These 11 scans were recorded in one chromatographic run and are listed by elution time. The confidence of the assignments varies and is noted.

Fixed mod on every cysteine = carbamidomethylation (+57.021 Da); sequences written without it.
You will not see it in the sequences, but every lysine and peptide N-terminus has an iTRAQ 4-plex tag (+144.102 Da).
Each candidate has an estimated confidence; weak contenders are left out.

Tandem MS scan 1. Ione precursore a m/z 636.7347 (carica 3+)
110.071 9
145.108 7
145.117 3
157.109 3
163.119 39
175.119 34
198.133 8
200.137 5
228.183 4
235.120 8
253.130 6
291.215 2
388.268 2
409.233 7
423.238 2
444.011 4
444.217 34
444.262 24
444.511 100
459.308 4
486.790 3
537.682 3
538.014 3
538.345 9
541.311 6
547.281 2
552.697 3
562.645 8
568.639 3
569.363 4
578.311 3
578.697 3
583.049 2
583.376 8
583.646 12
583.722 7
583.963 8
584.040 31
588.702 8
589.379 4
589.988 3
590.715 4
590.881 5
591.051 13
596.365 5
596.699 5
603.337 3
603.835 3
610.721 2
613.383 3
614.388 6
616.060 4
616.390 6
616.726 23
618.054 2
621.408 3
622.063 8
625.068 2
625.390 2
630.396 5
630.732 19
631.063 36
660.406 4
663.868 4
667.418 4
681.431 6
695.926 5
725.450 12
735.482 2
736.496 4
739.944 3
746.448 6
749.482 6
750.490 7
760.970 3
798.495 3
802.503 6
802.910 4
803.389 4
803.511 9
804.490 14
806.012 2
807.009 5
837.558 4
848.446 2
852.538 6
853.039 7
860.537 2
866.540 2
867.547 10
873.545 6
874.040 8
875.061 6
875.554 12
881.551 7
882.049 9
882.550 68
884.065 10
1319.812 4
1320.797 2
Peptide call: unidentified
Precursor neutral mass: 1907.182 Da

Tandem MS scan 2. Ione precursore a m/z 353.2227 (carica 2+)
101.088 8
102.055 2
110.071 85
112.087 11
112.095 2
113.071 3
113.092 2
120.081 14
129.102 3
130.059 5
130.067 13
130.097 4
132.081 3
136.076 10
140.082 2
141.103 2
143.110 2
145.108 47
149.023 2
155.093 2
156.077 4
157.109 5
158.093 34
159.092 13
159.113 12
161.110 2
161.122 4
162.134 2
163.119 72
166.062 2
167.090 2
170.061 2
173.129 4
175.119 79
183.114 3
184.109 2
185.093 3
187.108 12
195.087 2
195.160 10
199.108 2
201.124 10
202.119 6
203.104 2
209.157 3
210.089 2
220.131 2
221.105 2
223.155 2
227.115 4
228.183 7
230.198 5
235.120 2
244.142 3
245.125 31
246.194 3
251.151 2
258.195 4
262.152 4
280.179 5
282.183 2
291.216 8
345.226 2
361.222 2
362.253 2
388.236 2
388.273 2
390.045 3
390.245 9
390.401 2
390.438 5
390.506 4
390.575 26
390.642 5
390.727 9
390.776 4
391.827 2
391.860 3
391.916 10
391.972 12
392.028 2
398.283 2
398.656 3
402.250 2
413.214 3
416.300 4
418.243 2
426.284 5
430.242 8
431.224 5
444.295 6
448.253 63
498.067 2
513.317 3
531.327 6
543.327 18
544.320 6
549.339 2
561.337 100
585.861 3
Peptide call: no reliable match
Precursor neutral mass: 704.431 Da

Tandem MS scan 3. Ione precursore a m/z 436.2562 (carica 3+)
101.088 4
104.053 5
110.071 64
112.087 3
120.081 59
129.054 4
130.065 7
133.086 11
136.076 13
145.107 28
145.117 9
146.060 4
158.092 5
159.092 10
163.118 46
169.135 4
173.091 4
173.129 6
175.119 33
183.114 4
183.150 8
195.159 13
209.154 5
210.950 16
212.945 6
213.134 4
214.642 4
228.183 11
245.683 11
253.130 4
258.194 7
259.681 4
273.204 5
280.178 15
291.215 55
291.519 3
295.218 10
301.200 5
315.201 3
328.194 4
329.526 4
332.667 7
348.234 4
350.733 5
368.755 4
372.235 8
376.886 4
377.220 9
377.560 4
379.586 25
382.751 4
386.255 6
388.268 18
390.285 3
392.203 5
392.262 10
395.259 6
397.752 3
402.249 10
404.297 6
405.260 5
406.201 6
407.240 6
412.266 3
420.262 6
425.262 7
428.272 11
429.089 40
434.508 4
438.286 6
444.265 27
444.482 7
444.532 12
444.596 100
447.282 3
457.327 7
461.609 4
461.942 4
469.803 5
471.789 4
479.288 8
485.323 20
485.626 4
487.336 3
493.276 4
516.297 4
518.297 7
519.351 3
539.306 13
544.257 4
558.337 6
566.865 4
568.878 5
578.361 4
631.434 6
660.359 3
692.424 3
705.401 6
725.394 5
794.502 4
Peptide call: LNIPWNHIR
Conf.: 0.55
Alternatives: another sequence or form, 0.45
Precursor neutral mass: 1305.747 Da
Assigned peaks: 110.071 = H immonium, 112.087 = R-NH3 immonium, 158.092 = y1-NH3, 159.092 = W immonium, 175.119 = y1, 213.134 = y3^2+, 258.194 = b1, 372.235 = b2, 425.262 = y3, 457.327 = a3, 485.323 = b3, 539.306 = y4, 725.394 = y5

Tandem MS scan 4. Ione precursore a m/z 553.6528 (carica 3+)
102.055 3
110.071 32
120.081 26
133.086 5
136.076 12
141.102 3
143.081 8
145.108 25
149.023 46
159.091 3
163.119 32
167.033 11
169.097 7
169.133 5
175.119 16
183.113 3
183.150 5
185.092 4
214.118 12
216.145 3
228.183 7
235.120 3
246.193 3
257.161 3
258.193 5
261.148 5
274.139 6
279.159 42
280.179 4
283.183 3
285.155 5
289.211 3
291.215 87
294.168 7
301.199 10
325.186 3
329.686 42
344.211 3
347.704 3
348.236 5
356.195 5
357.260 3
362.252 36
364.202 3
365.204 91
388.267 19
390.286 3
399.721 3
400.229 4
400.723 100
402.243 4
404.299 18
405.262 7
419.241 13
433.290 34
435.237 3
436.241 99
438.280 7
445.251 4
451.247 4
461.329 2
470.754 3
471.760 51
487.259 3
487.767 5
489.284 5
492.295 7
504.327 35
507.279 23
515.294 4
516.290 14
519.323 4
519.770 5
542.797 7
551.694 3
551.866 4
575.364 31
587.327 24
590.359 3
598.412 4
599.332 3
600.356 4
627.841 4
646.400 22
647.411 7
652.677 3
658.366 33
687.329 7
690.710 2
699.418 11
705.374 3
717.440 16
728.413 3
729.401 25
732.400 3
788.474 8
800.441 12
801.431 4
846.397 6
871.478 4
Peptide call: unidentified
Precursor neutral mass: 1657.937 Da

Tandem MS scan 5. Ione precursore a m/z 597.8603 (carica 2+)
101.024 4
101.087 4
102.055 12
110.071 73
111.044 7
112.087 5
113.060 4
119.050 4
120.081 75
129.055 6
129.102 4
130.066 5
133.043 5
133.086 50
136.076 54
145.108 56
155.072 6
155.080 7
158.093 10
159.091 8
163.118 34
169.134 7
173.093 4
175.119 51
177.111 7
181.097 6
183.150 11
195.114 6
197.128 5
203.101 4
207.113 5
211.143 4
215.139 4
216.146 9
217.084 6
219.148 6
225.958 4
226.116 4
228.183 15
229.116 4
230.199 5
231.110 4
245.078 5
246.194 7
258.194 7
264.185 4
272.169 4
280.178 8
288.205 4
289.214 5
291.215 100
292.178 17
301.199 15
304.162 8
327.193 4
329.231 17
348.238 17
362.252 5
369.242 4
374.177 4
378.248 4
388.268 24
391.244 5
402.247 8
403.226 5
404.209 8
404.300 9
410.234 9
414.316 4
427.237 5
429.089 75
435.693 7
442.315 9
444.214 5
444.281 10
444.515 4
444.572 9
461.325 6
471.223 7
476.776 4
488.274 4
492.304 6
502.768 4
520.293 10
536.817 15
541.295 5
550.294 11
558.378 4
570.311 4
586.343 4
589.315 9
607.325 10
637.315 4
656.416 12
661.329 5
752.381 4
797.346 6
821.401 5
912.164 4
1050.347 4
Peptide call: unassigned
Precursor neutral mass: 1193.706 Da

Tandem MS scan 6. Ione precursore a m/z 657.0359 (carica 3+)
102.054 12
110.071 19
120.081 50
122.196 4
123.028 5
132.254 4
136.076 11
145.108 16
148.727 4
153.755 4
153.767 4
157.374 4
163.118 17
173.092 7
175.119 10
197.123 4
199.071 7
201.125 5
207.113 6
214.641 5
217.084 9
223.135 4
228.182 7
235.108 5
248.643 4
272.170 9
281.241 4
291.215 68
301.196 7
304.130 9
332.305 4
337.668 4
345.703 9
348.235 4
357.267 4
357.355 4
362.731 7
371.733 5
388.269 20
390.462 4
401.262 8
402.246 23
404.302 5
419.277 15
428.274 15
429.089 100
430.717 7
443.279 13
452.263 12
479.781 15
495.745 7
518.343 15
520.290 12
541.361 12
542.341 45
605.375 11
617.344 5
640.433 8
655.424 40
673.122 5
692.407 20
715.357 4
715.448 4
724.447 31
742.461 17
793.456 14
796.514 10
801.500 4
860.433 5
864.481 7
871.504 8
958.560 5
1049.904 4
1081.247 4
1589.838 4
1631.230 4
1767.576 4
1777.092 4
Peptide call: LGGAVLSFSEATSSVQK
Conf.: 0.99
Monoisotopic mass: 1968.0771 Da | Precursor neutral mass: 1968.086 Da | Residues the ladder does not order: L1-A4, F8-E10
Assigned peaks: 102.054 = E immonium, 120.081 = F immonium, 145.108 = whole tag, 173.092 = internal AT, 199.071 = internal SE-H2O, 201.125 = internal LS, 207.113 = internal SF-CO, 217.084 = internal SE, 235.108 = internal SF, 291.215 = y1, 401.262 = y2-H2O, 402.246 = y2-NH3, 419.277 = y2, 443.279 = b4, 518.343 = y3, 542.341 = b5, 605.375 = y4, 655.424 = b6, 692.407 = y5, 724.447 = b7-H2O, 742.461 = b7, 793.456 = y6, 864.481 = y7, 871.504 = b8-H2O, 958.560 = b9-H2O

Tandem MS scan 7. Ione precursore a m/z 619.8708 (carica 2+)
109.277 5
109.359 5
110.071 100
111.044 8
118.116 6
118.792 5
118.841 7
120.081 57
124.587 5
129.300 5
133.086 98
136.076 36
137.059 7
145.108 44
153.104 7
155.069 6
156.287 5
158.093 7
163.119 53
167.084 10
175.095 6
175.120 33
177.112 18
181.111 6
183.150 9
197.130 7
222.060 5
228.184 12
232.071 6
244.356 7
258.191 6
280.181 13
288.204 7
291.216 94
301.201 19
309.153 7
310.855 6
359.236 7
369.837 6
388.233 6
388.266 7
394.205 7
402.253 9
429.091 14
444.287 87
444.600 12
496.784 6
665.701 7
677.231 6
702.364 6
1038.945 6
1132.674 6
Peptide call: none found
Precursor neutral mass: 1237.727 Da

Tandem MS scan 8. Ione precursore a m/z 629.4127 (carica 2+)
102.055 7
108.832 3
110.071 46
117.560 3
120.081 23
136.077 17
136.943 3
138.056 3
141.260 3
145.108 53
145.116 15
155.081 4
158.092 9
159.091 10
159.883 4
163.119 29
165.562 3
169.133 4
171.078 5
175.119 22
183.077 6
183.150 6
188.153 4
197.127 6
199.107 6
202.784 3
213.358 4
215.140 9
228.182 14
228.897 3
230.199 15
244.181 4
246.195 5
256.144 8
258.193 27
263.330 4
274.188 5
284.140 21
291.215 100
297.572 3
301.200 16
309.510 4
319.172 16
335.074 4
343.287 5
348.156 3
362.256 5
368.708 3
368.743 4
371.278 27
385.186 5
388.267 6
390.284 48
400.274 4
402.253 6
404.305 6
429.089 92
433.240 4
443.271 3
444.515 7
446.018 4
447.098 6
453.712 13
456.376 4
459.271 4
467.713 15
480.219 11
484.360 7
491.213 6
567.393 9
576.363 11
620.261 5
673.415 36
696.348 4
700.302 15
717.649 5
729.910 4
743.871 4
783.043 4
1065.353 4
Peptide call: LLLTPWVK
Conf.: 0.85
Alternatives: another sequence or form, 0.15
Monoisotopic mass: 1256.8100 Da | Precursor neutral mass: 1256.811 Da | Residues the ladder does not order: none
Assigned peaks: 145.108 = whole tag, 159.091 = W immonium, 230.199 = a1, 258.193 = b1, 274.188 = y1-NH3, 291.215 = y1, 343.287 = a2, 371.278 = b2, 385.186 = internal TPW, 390.284 = y2, 484.360 = b3, 567.393 = b4-H2O, 576.363 = y3, 673.415 = y4

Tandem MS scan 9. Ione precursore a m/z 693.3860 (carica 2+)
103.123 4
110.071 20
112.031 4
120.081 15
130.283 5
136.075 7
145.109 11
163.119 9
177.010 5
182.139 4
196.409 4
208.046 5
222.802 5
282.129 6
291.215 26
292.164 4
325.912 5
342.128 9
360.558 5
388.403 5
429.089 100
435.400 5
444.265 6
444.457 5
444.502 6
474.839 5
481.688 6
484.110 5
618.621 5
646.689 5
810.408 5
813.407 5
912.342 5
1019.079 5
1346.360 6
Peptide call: no confident match
Precursor neutral mass: 1384.757 Da

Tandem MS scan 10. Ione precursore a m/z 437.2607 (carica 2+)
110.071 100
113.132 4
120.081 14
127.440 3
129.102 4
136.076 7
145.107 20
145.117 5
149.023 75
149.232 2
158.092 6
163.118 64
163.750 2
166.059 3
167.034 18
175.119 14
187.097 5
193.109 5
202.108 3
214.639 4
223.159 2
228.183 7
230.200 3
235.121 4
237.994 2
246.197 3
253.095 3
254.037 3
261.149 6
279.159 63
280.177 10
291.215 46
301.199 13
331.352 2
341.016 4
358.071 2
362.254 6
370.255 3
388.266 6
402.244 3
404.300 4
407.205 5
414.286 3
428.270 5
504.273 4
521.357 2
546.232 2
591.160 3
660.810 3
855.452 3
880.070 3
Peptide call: no reliable match
Precursor neutral mass: 872.507 Da

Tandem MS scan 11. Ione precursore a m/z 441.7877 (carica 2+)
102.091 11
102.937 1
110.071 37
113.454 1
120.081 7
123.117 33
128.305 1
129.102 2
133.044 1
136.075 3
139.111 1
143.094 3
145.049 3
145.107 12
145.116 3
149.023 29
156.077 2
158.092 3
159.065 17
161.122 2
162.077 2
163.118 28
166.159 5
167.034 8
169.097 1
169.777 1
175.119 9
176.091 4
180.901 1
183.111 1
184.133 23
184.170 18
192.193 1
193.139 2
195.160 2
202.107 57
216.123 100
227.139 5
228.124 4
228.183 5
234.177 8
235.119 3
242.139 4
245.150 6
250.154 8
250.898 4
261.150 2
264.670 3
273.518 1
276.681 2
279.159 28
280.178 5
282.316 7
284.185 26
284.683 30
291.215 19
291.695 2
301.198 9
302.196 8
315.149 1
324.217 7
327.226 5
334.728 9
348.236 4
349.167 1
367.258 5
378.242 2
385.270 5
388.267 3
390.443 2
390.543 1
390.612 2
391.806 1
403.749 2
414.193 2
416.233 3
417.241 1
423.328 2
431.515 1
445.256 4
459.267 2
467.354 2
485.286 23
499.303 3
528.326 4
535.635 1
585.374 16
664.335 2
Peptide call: unknown
Precursor neutral mass: 881.561 Da

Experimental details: The analysed material came from Homo sapiens. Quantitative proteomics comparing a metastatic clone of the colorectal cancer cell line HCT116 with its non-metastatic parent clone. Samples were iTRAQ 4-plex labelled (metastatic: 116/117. Recorded for this sample: strain: HCT116; material: cells; health: colorectal cancer; itraq mix: metastatic clone (116, 117) vs non-metastatic parent clone (114, 115). Proteins were digested with trypsin. Instrument used: LTQ Orbitrap Velos.